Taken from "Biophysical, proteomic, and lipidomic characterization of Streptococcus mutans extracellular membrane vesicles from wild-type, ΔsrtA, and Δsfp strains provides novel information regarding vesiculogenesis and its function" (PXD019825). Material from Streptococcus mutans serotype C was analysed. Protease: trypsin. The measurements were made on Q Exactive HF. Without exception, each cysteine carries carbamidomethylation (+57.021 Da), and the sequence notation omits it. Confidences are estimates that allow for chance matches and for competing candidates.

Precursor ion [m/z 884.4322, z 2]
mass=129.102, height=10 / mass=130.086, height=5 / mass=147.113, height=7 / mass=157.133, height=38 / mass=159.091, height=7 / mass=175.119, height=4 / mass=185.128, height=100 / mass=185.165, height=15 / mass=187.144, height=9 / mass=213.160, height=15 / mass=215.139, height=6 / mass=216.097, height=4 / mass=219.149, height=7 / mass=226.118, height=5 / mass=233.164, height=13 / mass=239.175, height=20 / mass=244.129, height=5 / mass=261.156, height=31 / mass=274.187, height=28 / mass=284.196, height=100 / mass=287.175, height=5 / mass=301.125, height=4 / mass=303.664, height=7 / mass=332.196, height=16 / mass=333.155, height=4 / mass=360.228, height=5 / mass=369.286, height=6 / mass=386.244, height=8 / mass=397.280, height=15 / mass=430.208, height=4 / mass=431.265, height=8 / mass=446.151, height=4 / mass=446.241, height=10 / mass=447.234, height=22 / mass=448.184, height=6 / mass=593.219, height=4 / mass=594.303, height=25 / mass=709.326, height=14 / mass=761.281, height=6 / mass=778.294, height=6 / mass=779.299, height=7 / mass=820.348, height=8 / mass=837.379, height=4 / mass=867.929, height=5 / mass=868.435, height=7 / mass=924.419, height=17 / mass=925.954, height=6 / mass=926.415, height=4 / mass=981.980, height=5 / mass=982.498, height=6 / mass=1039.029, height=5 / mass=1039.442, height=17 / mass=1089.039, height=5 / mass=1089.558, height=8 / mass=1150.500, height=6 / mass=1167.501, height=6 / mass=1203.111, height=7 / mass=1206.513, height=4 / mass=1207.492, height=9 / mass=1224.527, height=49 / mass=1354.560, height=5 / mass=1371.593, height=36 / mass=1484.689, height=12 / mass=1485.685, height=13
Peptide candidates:
#1 ALVLFGQDSQDFWNK | highly likely, 90%
Modified residues: none
Theoretical neutral mass: 1766.8628 Da
Precursor mass error: -7.3 ppm
Share of listed intensity explained: 72%
Cleavages seen: 12 of 14
Order taken from the database: A1-L2, S9-Q10
Peak annotations: 129.102 -> y1-H2O, 130.086 -> y1-NH3, 147.113 -> y1, 157.133 -> a2, 159.091 -> W immonium, 185.128 -> b2, 185.165 -> internal LV-CO, 213.160 -> internal LV, 216.097 -> internal SQ, 244.129 -> y2-NH3, 261.156 -> y2, 284.196 -> b3, 333.155 -> internal FGQ, 360.228 -> internal VLF, 369.286 -> a4, 397.280 -> b4, 430.208 -> y3-NH3, 446.151 -> internal DSQD, 446.241 -> internal LFGQ, 447.234 -> y3, 448.184 -> internal FGQD, 594.303 -> y4, 709.326 -> y5, 924.419 -> y7, 1039.442 -> y8, 1167.501 -> y9, 1206.513 -> y10-H2O, 1207.492 -> y10-NH3, 1224.527 -> y10, 1354.560 -> y11-NH3, 1371.593 -> y11, 1484.689 -> y12, 1485.685 -> y12 iso1